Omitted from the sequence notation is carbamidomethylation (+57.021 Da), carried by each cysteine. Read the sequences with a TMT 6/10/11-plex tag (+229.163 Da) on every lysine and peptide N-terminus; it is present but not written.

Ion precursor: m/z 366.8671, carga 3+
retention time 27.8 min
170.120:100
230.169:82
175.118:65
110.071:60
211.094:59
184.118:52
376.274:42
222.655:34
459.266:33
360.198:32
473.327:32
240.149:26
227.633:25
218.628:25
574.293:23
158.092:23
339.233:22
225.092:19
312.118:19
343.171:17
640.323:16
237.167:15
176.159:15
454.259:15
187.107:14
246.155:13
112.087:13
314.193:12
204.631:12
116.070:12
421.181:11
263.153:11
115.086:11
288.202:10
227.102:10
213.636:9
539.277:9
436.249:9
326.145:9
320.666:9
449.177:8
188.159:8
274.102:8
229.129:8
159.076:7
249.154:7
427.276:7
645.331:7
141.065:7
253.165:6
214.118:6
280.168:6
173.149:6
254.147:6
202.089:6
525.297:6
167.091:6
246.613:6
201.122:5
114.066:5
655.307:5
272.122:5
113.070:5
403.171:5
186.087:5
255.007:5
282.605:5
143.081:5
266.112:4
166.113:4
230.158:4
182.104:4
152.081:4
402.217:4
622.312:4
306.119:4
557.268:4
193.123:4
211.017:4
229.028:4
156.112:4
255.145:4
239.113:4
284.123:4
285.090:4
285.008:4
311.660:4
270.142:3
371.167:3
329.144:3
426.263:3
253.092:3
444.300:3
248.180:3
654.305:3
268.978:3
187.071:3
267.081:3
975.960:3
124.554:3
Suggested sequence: HSADVNAR
Probability correct: 0.99
Mods: only the fixed ones | Formula: C42[13C]4H76N15[15N]O15 | Calculated monoisotopic mass: 1097.5781 Da | Mass error: +1.3 ppm | Intensity explained: 45% | Backbone bonds with an ion: 7 of 7 | Precursor neutral mass: 1097.579 Da | Order not fixed by the main ion series: none
Peaks accounted for: 175.118 -> y1, 246.155 -> y2, 360.198 -> y3, 459.266 -> y4, 574.293 -> y5, 645.331 -> y6, 184.118 -> b1^2, 454.259 -> b2, 227.633 -> b2^2, 525.297 -> b3, 263.153 -> b3^2, 640.323 -> b4, 320.666 -> b4^2, 158.092 -> y1-NH3, 229.129 -> y2-NH3, 343.171 -> y3-NH3, 557.268 -> y5-NH3, 436.249 -> b2-H2O, 218.628 -> b2-H2O^2, 254.147 -> b3-H2O^2, 622.312 -> b4-H2O, 311.660 -> b4-H2O^2, 339.233 -> a1, 426.263 -> a2, 274.102 -> internal SAD, 329.144 -> internal DVN, 110.071 -> immonium H, 112.087 -> immonium R-NH3, 230.169 -> tag ion

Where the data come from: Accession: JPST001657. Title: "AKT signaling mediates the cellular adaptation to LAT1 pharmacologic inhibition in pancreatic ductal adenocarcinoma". The sample was prepared from Homo sapiens. Sample details: strain: MIA PaCa-2; material: cells. Digestion of the proteins employed trypsin. Instrument used: Q Exactive.